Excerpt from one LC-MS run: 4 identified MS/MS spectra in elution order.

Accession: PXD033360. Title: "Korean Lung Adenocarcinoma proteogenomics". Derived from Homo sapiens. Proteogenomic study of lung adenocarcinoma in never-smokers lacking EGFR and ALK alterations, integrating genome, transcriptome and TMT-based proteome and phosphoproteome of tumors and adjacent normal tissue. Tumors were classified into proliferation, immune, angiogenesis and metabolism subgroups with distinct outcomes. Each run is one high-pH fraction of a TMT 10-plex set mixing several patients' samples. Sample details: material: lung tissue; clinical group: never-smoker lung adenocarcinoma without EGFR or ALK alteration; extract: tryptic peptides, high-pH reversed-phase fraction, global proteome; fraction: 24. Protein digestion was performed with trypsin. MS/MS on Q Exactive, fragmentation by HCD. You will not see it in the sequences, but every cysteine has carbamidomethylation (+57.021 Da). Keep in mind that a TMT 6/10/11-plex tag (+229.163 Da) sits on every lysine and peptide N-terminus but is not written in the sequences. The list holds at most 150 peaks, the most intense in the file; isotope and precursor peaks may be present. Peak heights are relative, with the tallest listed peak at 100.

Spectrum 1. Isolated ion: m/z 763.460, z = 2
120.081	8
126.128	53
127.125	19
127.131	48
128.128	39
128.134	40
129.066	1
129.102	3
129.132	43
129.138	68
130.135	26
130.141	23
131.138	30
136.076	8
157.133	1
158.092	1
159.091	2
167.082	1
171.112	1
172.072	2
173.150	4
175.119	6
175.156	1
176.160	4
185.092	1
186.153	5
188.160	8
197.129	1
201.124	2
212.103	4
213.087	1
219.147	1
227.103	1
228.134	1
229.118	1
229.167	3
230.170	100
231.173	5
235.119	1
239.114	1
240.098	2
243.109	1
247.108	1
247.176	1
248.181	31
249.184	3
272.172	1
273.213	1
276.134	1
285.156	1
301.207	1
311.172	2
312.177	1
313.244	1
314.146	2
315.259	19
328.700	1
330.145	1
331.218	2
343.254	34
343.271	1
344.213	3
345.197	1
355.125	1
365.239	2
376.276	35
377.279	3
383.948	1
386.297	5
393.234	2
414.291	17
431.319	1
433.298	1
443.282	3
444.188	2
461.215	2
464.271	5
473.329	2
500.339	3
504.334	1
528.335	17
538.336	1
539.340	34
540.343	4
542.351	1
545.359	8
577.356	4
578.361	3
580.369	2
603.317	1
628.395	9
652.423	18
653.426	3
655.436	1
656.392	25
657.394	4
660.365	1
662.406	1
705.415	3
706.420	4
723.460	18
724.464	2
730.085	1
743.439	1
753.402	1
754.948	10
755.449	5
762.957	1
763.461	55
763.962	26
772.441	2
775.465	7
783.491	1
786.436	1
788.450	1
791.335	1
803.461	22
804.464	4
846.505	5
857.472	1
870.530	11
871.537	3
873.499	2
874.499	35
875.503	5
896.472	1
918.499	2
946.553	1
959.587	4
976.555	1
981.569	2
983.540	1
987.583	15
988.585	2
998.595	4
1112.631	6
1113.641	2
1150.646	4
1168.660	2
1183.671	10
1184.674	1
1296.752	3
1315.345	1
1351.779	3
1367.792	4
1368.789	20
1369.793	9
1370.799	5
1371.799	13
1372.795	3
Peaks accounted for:
| m/z | ion |
|---|---|
| 120.081 | F immonium |
| 126.128 | reporter ion |
| 127.125 | reporter ion |
| 127.131 | reporter ion |
| 128.128 | reporter ion |
| 128.134 | reporter ion |
| 129.132 | reporter ion |
| 129.138 | reporter ion |
| 130.135 | reporter ion |
| 130.141 | reporter ion |
| 131.138 | reporter ion |
| 136.076 | Y immonium |
| 230.170 | whole tag |
| 231.173 | whole tag isotope |
| 243.109 | int. NQ |
| 276.134 | int. QF |
| 314.146 | int. ANQ |
| 315.259 | a1 |
| 343.254 | b1 |
| 376.276 | y1 |
| 377.279 | y1 isotope |
| 386.297 | a2 |
| 414.291 | b2 |
| 461.215 | int. ANQF |
| 500.339 | a3 |
| 528.335 | b3 |
| 539.340 | y2 |
| 540.343 | y2 isotope |
| 628.395 | a4 |
| 652.423 | y3 |
| 653.426 | y3 isotope |
| 656.392 | b4 |
| 657.394 | b4 isotope |
| 723.460 | y4 |
| 724.464 | y4 isotope |
| 754.948 | p-NH3++ |
| 755.449 | p-NH3++ isotope |
| 763.461 | p++ |
| 763.962 | p++ isotope |
| 775.465 | a5 |
| 786.436 | b5-NH3 |
| 803.461 | b5 |
| 804.464 | b5 isotope |
| 846.505 | a6 |
| 857.472 | b6-NH3 |
| 870.530 | y5 |
| 871.537 | y5 isotope |
| 874.499 | b6 |
| 875.503 | b6 isotope |
| 959.587 | a7 |
| 981.569 | y6-NH3 |
| 987.583 | b7 |
| 988.585 | b7 isotope |
| 998.595 | y6 |
| 1112.631 | y7 |
| 1113.641 | y7 isotope |
| 1150.646 | b8 |
| 1183.671 | y8 |
| 1184.674 | y8 isotope |
Interpretation: LANQFAIYK (confidence 99%)
Calculated mass: 1524.9070 Da
Explained intensity: 80%
From protein: Leucine-rich PPR motif-containing protein, mitochondrial (LRPPRC, P42704)
Location: 1244-1252
Neutral mass: 1524.905 Da

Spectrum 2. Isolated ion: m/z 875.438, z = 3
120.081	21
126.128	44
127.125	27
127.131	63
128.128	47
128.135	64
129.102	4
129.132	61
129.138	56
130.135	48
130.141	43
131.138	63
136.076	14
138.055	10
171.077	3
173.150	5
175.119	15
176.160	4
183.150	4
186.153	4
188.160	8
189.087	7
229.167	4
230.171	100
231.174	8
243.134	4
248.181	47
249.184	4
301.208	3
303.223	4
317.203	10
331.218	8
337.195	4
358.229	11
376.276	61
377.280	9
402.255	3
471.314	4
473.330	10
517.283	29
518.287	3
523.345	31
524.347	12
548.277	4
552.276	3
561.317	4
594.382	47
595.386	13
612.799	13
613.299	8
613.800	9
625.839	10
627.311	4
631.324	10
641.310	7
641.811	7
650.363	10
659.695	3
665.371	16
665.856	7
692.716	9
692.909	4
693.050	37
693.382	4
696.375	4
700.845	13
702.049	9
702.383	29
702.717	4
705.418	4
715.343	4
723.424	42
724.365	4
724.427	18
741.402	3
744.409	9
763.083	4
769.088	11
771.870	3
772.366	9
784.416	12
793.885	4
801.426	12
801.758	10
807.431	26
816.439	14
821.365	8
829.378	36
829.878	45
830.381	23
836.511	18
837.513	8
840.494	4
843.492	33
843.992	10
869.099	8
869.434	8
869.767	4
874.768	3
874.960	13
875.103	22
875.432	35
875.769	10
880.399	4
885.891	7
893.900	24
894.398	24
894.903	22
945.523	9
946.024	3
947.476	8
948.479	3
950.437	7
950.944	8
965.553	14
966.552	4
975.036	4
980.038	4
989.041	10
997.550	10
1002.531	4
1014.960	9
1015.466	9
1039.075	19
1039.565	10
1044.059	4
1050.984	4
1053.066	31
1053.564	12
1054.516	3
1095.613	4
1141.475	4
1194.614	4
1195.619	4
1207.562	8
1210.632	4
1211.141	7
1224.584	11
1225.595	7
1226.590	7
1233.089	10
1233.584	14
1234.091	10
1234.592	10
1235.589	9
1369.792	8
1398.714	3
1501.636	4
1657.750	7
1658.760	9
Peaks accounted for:
| m/z | ion |
|---|---|
| 120.081 | F immonium |
| 126.128 | reporter ion |
| 127.125 | reporter ion |
| 127.131 | reporter ion |
| 128.128 | reporter ion |
| 128.135 | reporter ion |
| 129.132 | reporter ion |
| 129.138 | reporter ion |
| 130.135 | reporter ion |
| 130.141 | reporter ion |
| 131.138 | reporter ion |
| 136.076 | Y immonium |
| 230.171 | whole tag |
| 231.174 | whole tag isotope |
| 303.223 | a1 |
| 331.218 | b1 |
| 337.195 | b4++ |
| 376.276 | y1 |
| 377.280 | y1 isotope |
| 402.255 | b2 |
| 517.283 | b3 |
| 518.287 | b3 isotope |
| 523.345 | y2 |
| 524.347 | y2 isotope |
| 548.277 | b7++ |
| 594.382 | y3 |
| 595.386 | y3 isotope |
| 612.799 | b8++ |
| 613.299 | b8++ isotope |
| 613.800 | b8++ 2nd isotope |
| 641.310 | b9++ |
| 641.811 | b9++ isotope |
| 705.418 | y4-H2O |
| 723.424 | y4 |
| 724.427 | y4 isotope |
| 771.870 | b11++ |
| 772.366 | b11++ isotope |
| 784.416 | b5-NH3 |
| 829.378 | b12++ |
| 829.878 | b12++ isotope |
| 830.381 | b12++ 2nd isotope |
| 836.511 | y5 |
| 837.513 | y5 isotope |
| 869.099 | p-NH3+++ |
| 869.434 | p-NH3+++ isotope |
| 869.767 | p-NH3+++ 2nd isotope |
| 874.768 | p+++ |
| 875.103 | p+++ isotope |
| 875.432 | p+++ 2nd isotope |
| 875.769 | p+++ 3rd isotope |
| 893.900 | b13++ |
| 894.398 | b13++ isotope |
| 894.903 | b13++ 2nd isotope |
| 947.476 | b6-NH3 |
| 948.479 | b6-NH3 isotope |
| 950.437 | b14++ |
| 950.944 | b14++ isotope |
| 965.553 | y6 |
| 966.552 | y6 isotope |
| 1014.960 | b15++ |
| 1015.466 | b15++ isotope |
| 1194.614 | y8 |
| 1195.619 | y8 isotope |
| 1207.562 | b8-NH3 |
| 1224.584 | b8 |
| 1225.595 | b8 isotope |
| 1226.590 | b8 2nd isotope |
| 1398.714 | y10 |
| 1657.750 | b12 |
| 1658.760 | b12 isotope |
Interpretation: TADRQYMEGFNDELEAFK at M+2 (confidence 99%)
Calculated mass: 2621.2837 Da
Explained intensity: 66%
From protein: Hsp90 co-chaperone Cdc37 (CDC37, Q16543)
Location: 243-260
Neutral mass: 2623.292 Da (M+2 peak)

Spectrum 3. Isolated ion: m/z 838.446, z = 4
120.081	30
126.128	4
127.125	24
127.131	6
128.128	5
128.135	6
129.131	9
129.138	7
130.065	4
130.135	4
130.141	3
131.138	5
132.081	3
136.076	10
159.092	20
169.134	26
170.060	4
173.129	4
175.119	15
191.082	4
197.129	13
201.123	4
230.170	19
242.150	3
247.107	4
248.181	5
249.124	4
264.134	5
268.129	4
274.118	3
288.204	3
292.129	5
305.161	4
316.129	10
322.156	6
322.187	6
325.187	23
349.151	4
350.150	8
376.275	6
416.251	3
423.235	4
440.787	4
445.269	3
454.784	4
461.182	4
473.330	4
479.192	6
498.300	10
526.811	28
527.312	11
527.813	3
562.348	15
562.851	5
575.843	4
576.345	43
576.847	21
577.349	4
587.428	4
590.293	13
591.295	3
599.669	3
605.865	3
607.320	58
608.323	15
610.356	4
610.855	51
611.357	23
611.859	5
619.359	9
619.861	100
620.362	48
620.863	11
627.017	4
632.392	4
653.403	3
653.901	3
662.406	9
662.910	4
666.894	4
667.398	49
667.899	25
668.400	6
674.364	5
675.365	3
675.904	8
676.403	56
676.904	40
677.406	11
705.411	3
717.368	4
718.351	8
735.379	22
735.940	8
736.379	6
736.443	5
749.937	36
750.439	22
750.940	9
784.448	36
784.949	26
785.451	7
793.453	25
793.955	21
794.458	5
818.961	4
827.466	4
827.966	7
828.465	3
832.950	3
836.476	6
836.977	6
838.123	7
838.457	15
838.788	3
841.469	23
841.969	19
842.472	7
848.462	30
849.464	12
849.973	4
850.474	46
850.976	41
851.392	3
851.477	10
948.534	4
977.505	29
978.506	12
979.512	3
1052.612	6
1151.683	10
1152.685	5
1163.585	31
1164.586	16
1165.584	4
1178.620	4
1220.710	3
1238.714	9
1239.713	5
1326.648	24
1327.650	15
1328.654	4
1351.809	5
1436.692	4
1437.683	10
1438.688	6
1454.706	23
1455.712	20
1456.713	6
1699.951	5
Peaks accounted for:
| m/z | ion |
|---|---|
| 120.081 | F immonium |
| 126.128 | reporter ion |
| 127.125 | reporter ion |
| 127.131 | reporter ion |
| 128.128 | reporter ion |
| 128.135 | reporter ion |
| 129.131 | reporter ion |
| 129.138 | reporter ion |
| 130.135 | reporter ion |
| 130.141 | reporter ion |
| 131.138 | reporter ion |
| 136.076 | Y immonium |
| 159.092 | W immonium |
| 169.134 | int. PV-CO |
| 173.129 | int. SL-CO |
| 175.119 | y1 |
| 197.129 | int. PV |
| 201.123 | int. SL |
| 230.170 | whole tag |
| 242.150 | int. IQ |
| 249.124 | int. TF |
| 264.134 | int. QY-CO |
| 292.129 | int. QY |
| 305.161 | y2-NH3 |
| 316.129 | int. WE |
| 322.156 | int. YW-CO |
| 322.187 | y2 |
| 325.187 | int. PVQ |
| 349.151 | int. FSN |
| 350.150 | int. YW |
| 423.235 | y3 |
| 454.784 | b4++ |
| 461.182 | int. YWE-H2O |
| 479.192 | int. YWE |
| 498.300 | b5++ |
| 526.811 | b6++ |
| 527.312 | b6++ isotope |
| 527.813 | b6++ 2nd isotope |
| 576.345 | b7++ |
| 576.847 | b7++ isotope |
| 577.349 | b7++ 2nd isotope |
| 587.428 | b1 |
| 590.293 | y5-NH3 |
| 591.295 | y5-NH3 isotope |
| 607.320 | y5 |
| 608.323 | y5 isotope |
| 610.855 | b8-H2O++ |
| 611.357 | b8-H2O++ isotope |
| 611.859 | b8-H2O++ 2nd isotope |
| 619.861 | b8++ |
| 620.362 | b8++ isotope |
| 620.863 | b8++ 2nd isotope |
| 667.398 | b9-H2O++ |
| 667.899 | b9-H2O++ isotope |
| 668.400 | b9-H2O++ 2nd isotope |
| 676.403 | b9++ |
| 676.904 | b9++ isotope |
| 677.406 | b9++ 2nd isotope |
| 717.368 | y6-H2O |
| 718.351 | y6-NH3 |
| 735.379 | y6 |
| 736.379 | y6 isotope |
| 749.937 | b10++ |
| 750.439 | b10++ isotope |
| 750.940 | b10++ 2nd isotope |
| 784.448 | b11-H2O++ |
| 784.949 | b11-H2O++ isotope |
| 785.451 | b11-H2O++ 2nd isotope |
| 793.453 | b11++ |
| 793.955 | b11++ isotope |
| 794.458 | b11++ 2nd isotope |
| 841.469 | b12-H2O++ |
| 841.969 | b12-H2O++ isotope |
| 842.472 | b12-H2O++ 2nd isotope |
| 848.462 | y7 |
| 849.464 | y7 isotope |
| 850.474 | b12++ |
| 850.976 | b12++ isotope |
| 851.477 | b12++ 2nd isotope |
| 948.534 | b14++ |
| 977.505 | y8 |
| 978.506 | y8 isotope |
| 979.512 | y8 2nd isotope |
| 1052.612 | b6 |
| 1151.683 | b7 |
| 1152.685 | b7 isotope |
| 1163.585 | y9 |
| 1164.586 | y9 isotope |
| 1165.584 | y9 2nd isotope |
| 1178.620 | b17-NH3++ |
| 1220.710 | b8-H2O |
| 1238.714 | b8 |
| 1239.713 | b8 isotope |
| 1326.648 | y10 |
| 1327.650 | y10 isotope |
| 1328.654 | y10 2nd isotope |
| 1351.809 | b9 |
| 1436.692 | y11-H2O |
| 1437.683 | y11-NH3 |
| 1438.688 | y11-NH3 isotope |
| 1454.706 | y11 |
| 1455.712 | y11 isotope |
| 1456.713 | y11 2nd isotope |
| 1699.951 | b12 |
Interpretation: KASYSGVSLFSNPVQYWEIQPSTFR at M+1 (confidence 99%)
Calculated mass: 3348.7549 Da
Explained intensity: 88%
From protein: Decorin (DCN, P07585)
Location: 321-345
Neutral mass: 3349.755 Da (M+1 peak)

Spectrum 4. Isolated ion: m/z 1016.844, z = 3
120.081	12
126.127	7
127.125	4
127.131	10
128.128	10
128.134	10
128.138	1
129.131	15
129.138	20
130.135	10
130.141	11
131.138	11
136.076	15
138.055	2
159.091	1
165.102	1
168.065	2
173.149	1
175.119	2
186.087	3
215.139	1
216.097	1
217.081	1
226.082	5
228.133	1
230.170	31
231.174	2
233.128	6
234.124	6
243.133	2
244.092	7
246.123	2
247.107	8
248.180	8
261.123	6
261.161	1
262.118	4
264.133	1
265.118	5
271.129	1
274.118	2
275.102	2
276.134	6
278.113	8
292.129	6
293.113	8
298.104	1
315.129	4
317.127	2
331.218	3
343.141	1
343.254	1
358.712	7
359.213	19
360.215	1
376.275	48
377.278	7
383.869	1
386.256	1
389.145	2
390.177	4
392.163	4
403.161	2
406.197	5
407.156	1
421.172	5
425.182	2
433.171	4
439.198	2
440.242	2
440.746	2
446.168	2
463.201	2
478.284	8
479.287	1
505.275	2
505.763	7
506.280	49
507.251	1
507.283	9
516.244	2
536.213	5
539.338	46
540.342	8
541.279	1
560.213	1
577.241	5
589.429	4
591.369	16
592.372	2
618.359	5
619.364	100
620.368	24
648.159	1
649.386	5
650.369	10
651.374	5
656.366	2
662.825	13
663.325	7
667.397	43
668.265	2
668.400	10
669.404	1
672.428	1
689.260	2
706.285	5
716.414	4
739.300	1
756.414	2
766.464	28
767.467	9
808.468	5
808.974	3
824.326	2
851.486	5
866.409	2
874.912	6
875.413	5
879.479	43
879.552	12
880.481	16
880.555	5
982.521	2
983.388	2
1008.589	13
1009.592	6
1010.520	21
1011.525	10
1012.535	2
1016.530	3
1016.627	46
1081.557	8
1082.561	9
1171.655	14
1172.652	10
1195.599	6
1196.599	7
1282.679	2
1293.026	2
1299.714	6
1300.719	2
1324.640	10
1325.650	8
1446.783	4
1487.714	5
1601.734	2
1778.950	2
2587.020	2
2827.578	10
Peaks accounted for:
| m/z | ion |
|---|---|
| 120.081 | F immonium |
| 126.127 | reporter ion |
| 127.125 | reporter ion |
| 127.131 | reporter ion |
| 128.128 | reporter ion |
| 128.134 | reporter ion |
| 128.138 | reporter ion |
| 129.131 | reporter ion |
| 129.138 | reporter ion |
| 130.135 | reporter ion |
| 130.141 | reporter ion |
| 131.138 | reporter ion |
| 136.076 | Y immonium |
| 186.087 | int. AN |
| 215.139 | int. EL-CO |
| 216.097 | int. NE-CO |
| 226.082 | int. NE-H2O |
| 228.133 | int. VQ |
| 230.170 | whole tag |
| 231.174 | whole tag isotope |
| 233.128 | int. PY-CO |
| 234.124 | int. NF-CO |
| 243.133 | int. EL |
| 244.092 | int. NE |
| 261.123 | int. PY |
| 261.161 | int. FI |
| 262.118 | int. NF |
| 264.133 | int. QY-CO |
| 265.118 | int. EY-CO |
| 275.102 | int. EY-H2O |
| 276.134 | int. FQ |
| 278.113 | int. YN |
| 292.129 | int. QY |
| 293.113 | int. EY |
| 315.129 | int. ANE |
| 317.127 | int. MAN |
| 331.218 | a1 |
| 359.213 | b1 |
| 360.215 | b1 isotope |
| 376.275 | y1 |
| 377.278 | y1 isotope |
| 389.145 | int. NEY-H2O |
| 390.177 | int. NFQ |
| 392.163 | int. PYM |
| 403.161 | int. QYE-H2O |
| 406.197 | int. YEL |
| 407.156 | int. NEY |
| 421.172 | int. QYE |
| 425.182 | int. YNF |
| 439.198 | int. FQY |
| 446.168 | int. MANE |
| 463.201 | int. PYMA |
| 478.284 | a2 |
| 479.287 | a2 isotope |
| 506.280 | b2 |
| 507.283 | b2 isotope |
| 539.338 | y2 |
| 540.342 | y2 isotope |
| 577.241 | int. PYMAN |
| 591.369 | a3 |
| 592.372 | a3 isotope |
| 619.364 | b3 |
| 620.368 | b3 isotope |
| 649.386 | y3-H2O |
| 667.397 | y3 |
| 668.400 | y3 isotope |
| 669.404 | y3 2nd isotope |
| 706.285 | int. PYMANE |
| 716.414 | b4 |
| 766.464 | y4 |
| 767.467 | y4 isotope |
| 851.486 | a5 |
| 879.479 | b5 |
| 879.552 | y5 |
| 880.481 | b5 isotope |
| 880.555 | y5 isotope |
| 982.521 | a6 |
| 1008.589 | y6 |
| 1009.592 | y6 isotope |
| 1010.520 | b6 |
| 1011.525 | b6 isotope |
| 1012.535 | b6 2nd isotope |
| 1081.557 | b7 |
| 1082.561 | b7 isotope |
| 1171.655 | y7 |
| 1172.652 | y7 isotope |
| 1195.599 | b8 |
| 1196.599 | b8 isotope |
| 1282.679 | y8-NH3 |
| 1299.714 | y8 |
| 1300.719 | y8 isotope |
| 1324.640 | b9 |
| 1325.650 | b9 isotope |
| 1446.783 | y9 |
| 1487.714 | b10 |
| 1601.734 | b11 |
Interpretation: EFIPYMANEYNFQYELVQYK at M+1 (confidence 95%)
Calculated mass: 3046.5192 Da
Explained intensity: 82%
From protein: UDP-glucose:glycoprotein glucosyltransferase 1 (UGGT1, Q9NYU2)
Location: 1301-1320
Neutral mass: 3047.510 Da (M+1 peak)